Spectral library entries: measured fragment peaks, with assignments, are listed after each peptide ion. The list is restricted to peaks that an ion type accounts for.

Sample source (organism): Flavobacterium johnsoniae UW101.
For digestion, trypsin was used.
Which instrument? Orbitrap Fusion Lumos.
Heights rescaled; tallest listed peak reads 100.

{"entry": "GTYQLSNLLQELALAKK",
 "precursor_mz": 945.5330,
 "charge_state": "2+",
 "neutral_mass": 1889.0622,
 "ms2": [[200.138,22,"internal AK"],[214.154,13,"internal QL-CO"],[237.122,9,"internal TY-CO"],[242.149,19,"internal QL"],[257.196,11,"y2-H2O"],[258.107,15,"internal QE"],[265.116,7,"internal TY"],[275.206,21,"y2"],[292.128,100,"internal YQ"],[304.128,60,"b3-H2O"],[314.170,11,"internal ELA"],[315.165,21,"internal LSN"],[322.138,10,"b3"],[346.243,37,"y3"],[371.190,22,"internal LQE"],[393.174,10,"internal TYQ"],[405.211,7,"internal YQL"],[427.252,7,"internal ELAL"],[428.249,13,"internal LSNL"],[432.186,16,"b4-H2O"],[442.228,13,"internal QELA"],[450.195,17,"b4"],[459.327,41,"y4"],[484.274,10,"internal LLQE"],[530.363,37,"y5"],[643.447,23,"y6"],[772.487,21,"y7"],[882.537,9,"y8-H2O"],[883.521,22,"y8-NH3"],[900.546,33,"y8"],[1013.630,46,"y9"],[1126.713,22,"y10"],[1240.753,33,"y11"],[1310.768,7,"y12-NH3"],[1327.785,70,"y12"],[1423.851,7,"y13-NH3"],[1440.869,33,"y13"]]}
Estimated confidence: 0.99

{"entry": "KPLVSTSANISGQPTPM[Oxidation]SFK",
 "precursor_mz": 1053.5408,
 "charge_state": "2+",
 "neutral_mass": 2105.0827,
 "ms2": [[183.148,17,"internal PL-CO"],[211.143,44,"internal PL"],[226.154,16,"b2"],[245.094,16,"internal PM[Oxidation]"],[294.180,12,"y2"],[310.211,24,"internal PLV"],[314.115,6,"internal PM[Oxidation]S-H2O"],[321.227,39,"b3-H2O"],[322.210,7,"b3-NH3"],[332.125,12,"internal PM[Oxidation]S"],[339.237,22,"b3"],[381.211,23,"y3"],[397.242,8,"internal PLVS"],[410.311,7,"a4"],[420.294,6,"b4-H2O"],[438.305,36,"b4"],[464.248,7,"y4-CH4SO"],[479.193,6,"internal PM[Oxidation]SF"],[525.336,12,"b5"],[561.300,100,"y5-CH4SO"],[607.287,6,"y5-H2O"],[625.298,70,"y5"],[626.383,8,"b6"],[662.346,8,"y6-CH4SO"],[713.414,6,"b7"],[759.398,58,"y7-CH4SO"],[784.451,12,"b8"],[823.396,40,"y7"],[898.492,20,"b9"],[944.476,16,"y9-CH4SO"],[1008.474,7,"y9"],[1011.575,22,"b10"],[1021.541,11,"prec-CH4SO^2+"],[1031.507,27,"y10-CH4SO"],[1095.506,16,"y10"],[1098.607,7,"b11"],[1144.588,9,"y11-CH4SO"],[1155.618,9,"b12"],[1258.630,8,"y12-CH4SO"],[1265.671,8,"b13-H2O"],[1266.667,10,"b13-NH3"],[1283.683,31,"b13"],[1322.627,6,"y12"],[1329.666,8,"y13-CH4SO"],[1416.700,10,"y14-CH4SO"],[1463.770,6,"b15-H2O"],[1517.744,9,"y15-CH4SO"],[1604.775,16,"y16-CH4SO"],[1703.841,6,"y17-CH4SO"]]}
Estimated confidence: 0.99